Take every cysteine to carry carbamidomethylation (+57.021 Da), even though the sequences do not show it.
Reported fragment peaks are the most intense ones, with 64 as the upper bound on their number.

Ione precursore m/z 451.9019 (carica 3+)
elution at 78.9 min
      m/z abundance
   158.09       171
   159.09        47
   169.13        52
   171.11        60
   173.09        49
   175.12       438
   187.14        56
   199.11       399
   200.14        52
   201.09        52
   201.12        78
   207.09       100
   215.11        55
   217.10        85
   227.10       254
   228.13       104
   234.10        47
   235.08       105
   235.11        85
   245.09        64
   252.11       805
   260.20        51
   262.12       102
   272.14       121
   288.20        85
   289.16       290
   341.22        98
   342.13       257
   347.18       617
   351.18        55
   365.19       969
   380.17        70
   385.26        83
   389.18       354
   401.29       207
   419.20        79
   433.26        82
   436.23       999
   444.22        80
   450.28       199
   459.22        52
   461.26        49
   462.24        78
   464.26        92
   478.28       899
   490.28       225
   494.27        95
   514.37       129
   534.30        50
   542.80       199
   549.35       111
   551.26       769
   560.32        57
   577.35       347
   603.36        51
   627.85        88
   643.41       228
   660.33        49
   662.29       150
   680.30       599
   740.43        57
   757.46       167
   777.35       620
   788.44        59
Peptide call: HNLLVPEDFGGR
How sure: very strong
Theoretical neutral mass: 1352.6837 Da
Error: +0.1 ppm
Bonds covered: 9 of 11
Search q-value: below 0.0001
From protein: L-lactate dehydrogenase, putative (SPO0813, Q5LV89)
Peak assignments:
158.09: y1-NH3
175.12: y1
199.11: internal-PE-CO
200.14: internal-NL-CO
215.11: y2-NH3
227.10: internal-PE
228.13: internal-NL
234.10: b2-H2O
235.08: b2-NH3
252.11: b2
262.12: internal-FGG
272.14: y3-NH3
289.16: y3
341.22: internal-NLL
342.13: internal-PED
347.18: b3-H2O
365.19: b3
380.17: y7-H2O++
389.18: y7++
419.20: y4-NH3
436.23: y4
450.28: a4
461.26: b4-NH3
478.28: b4
542.80: y10-H2O++
549.35: a5
551.26: y5
560.32: b5-NH3
577.35: b5
662.29: y6-H2O
680.30: y6
777.35: y7

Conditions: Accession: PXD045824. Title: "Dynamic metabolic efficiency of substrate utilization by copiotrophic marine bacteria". The study's record names Alteromonas macleodii and Ruegeria pomeroyi DSS-3. The sample: strain: DSS-3; material: cells; medium: glucose + acetate. Cleaved with trypsin. The measurements were made on Orbitrap Fusion.